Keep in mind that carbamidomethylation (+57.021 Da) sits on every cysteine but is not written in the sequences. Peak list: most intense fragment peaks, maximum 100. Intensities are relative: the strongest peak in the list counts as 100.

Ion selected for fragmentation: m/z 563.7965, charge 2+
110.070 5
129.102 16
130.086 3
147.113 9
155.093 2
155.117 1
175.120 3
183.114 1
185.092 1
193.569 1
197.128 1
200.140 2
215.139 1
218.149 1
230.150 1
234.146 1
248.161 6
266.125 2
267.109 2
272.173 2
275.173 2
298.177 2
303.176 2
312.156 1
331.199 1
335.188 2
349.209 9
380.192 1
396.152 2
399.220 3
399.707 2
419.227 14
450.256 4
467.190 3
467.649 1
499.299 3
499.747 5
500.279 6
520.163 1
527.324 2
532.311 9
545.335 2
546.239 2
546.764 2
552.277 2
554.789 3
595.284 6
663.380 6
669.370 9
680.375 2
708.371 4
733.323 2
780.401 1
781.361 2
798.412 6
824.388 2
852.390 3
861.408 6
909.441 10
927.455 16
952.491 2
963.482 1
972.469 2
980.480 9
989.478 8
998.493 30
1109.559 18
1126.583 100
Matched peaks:
147.113  y1+ +K
218.149  y2+ +A
275.173  y3+ +G
419.227  y5+ +SG
532.311  y6+ +I
669.370  y7+ +H
335.188  y7++
798.412  y8+ +E
399.707  y8++
927.455  y9+ +E
998.493  y10+ +A
499.747  y10++
200.140  b2+ +KA
595.284  b5+ +EEH
708.371  b6+ +I
909.441  b9+ +SGG
980.480  b10+ +A
129.102  y1-H2O+
130.086  y1-NH3+
780.401  y8-H2O+
183.114  b2-NH3+
312.156  b3-NH3+
680.375  a6+
952.491  a10+
554.789  precursor-H2O++
1126.583  precursor+
380.192  internal EHI
396.152  internal EEH
467.190  internal AEEH
110.070  Imm-H
Proposed sequence: KAEEHISGGAK
Match confidence: very high
PTMs: none | Calculated mass: 1125.5778 Da | Precursor mass error: +0.5 ppm | Explained intensity: 70% | Bond coverage: 9 of 10 | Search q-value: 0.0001 | Neutral mass: 1125.578 Da

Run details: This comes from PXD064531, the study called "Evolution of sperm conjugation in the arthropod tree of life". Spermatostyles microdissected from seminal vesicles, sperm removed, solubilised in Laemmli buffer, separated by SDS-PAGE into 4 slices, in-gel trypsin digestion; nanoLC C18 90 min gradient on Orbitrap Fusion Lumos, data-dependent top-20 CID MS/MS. Conditions of this sample: organism: Cuerna striata; material: spermatostyles (pooled from several males); extract: SDS-PAGE gel slice, in-gel tryptic digest; fraction: gel slice 3. enzyme=trypsin. Instrument = Orbitrap Fusion Lumos.